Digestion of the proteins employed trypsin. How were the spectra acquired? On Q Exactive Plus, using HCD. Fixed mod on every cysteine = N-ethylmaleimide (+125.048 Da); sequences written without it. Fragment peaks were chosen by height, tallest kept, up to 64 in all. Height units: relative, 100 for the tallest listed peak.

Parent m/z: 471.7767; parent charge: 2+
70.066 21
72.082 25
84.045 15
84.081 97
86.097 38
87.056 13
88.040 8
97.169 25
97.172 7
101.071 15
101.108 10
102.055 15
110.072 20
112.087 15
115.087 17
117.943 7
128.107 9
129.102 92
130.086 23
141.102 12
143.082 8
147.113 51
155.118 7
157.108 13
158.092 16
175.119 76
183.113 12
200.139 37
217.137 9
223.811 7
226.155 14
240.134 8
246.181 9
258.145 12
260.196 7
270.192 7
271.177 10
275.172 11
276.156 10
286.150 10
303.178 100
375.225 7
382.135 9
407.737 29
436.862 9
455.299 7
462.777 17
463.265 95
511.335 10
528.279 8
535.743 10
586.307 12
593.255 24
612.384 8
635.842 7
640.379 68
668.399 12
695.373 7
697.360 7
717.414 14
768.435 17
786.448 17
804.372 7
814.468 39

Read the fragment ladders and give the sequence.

Precursor: m/z 471.7767; charge: 2+; neutral mass: 941.539 Da.

y series, C-terminal end first, starting from the mass of water plus a proton (19.018):
y1 175.119: +156.101 = R
y2 303.178: +128.059 = Q
y(n) 786.448: +483.270 = residues left unassigned
From the final y ion to the whole peptide (MH+): 156.10 = R

b series, read from the N-terminus, starting from a proton (1.007):
b2 270.192: +269.185 = perhaps L/I + R (order unknown)
b4 511.335: +241.143 = perhaps L/I + Q (order unknown)
b5 640.379: +129.044 = E
b6 768.435: +128.056 = Q
Mass difference, last b ion to MH+ minus H2O: 156.10 = R

The complement of y 786.448 lies 113.09 from b 270.192: L/I

The steps fix RL[gap 241.143]EQR, where a mass stands for residues that they leave open. Read L as L or I.

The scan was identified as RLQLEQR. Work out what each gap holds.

241.143: QL, 241.143 by calculation
Total: 941.541 Da calculated, 941.539 Da from the precursor.

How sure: 0.99
Annotation: 175.119 is y1 +R | 303.178 is y2 +Q | 786.448 is y6 | 270.192 is b2 +RL | 511.335 is b4 +QL | 640.379 is b5 +E | 768.435 is b6 +Q | 157.108 is y1-H2O | 158.092 is y1-NH3 | 286.150 is y2-NH3 | 528.279 is y4-NH3 | 612.384 is a5 | 462.777 is p-H2O²⁺ | 463.265 is p-NH3²⁺ | 84.045 is Imm-E-H2O | 86.097 is Imm-L/I | 101.071 is Imm-Q | 102.055 is Imm-E | 112.087 is Imm-R-NH3